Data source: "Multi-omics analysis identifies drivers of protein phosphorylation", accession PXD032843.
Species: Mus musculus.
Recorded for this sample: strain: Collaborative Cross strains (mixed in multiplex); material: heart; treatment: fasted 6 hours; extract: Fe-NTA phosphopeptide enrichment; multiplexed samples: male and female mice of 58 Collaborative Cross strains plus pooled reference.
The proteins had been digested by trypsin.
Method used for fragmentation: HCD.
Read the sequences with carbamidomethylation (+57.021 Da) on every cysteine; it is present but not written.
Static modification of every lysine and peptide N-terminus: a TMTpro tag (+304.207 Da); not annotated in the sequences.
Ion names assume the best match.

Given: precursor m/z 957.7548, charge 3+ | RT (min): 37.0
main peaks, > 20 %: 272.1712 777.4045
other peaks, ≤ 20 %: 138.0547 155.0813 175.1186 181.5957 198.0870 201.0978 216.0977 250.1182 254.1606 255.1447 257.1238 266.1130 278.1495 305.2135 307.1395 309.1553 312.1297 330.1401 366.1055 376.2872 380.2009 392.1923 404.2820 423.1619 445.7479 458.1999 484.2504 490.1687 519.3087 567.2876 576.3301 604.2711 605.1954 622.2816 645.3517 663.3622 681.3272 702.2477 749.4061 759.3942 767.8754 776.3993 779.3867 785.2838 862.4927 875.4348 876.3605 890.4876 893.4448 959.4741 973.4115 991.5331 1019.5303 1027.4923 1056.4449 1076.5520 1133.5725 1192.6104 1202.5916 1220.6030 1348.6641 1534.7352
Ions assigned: 175.1186 is y1 +R; 272.1712 is y2 +P; 484.2504 is y4 +PD; 876.3605 is y7 +PNT(ph); 973.4115 is y8 +P; 404.2820 is b1 +V; 519.3087 is b2 +D; 576.3301 is b3 +G; 663.3622 is b4 +S; 777.4045 is b5 +N; 890.4876 is b6 +L; 1019.5303 is b7 +E; 1076.5520 is b8 +G; 1133.5725 is b9 +G; 1220.6030 is b10 +S; 1348.6641 is b11 +Q; 254.1606 is y2-H2O; 255.1447 is y2-NH3; 567.2876 is y5-H3PO4; 681.3272 is y6-H3PO4; 875.4348 is y8-H3PO4; 1056.4449 is y9-H3PO4; 645.3517 is b4-H2O; 759.3942 is b5-H2O; 1202.5916 is b10-H2O; 376.2872 is a1; 749.4061 is a5; 862.4927 is a6; 991.5331 is a7; 1192.6104 is a10; 155.0813 is GP internal; 198.0870 is SQ-H2O internal; 216.0977 is SQ internal; 257.1238 is QQ internal; 309.1553 is PPN internal; 330.1401 is GGSQ internal; 366.1055 is PST(ph) internal; 490.1687 is T(ph)PPN internal; 605.1954 is PNT(ph)PD internal; 702.2477 is PPNT(ph)PD internal; 305.2135 is whole tag
Candidates: {"VDGSNLEGGSQQGPST(ph)PPNT(ph)PDPR": 0.90, "VDGSNLEGGSQQGPS(ph)TPPNT(ph)PDPR": 0.05}
The site of the modification is ambiguous.
Error: -0.7 ppm
Explained intensity: 83%
Bond coverage: 16 of 23
Protein's organism: Mus musculus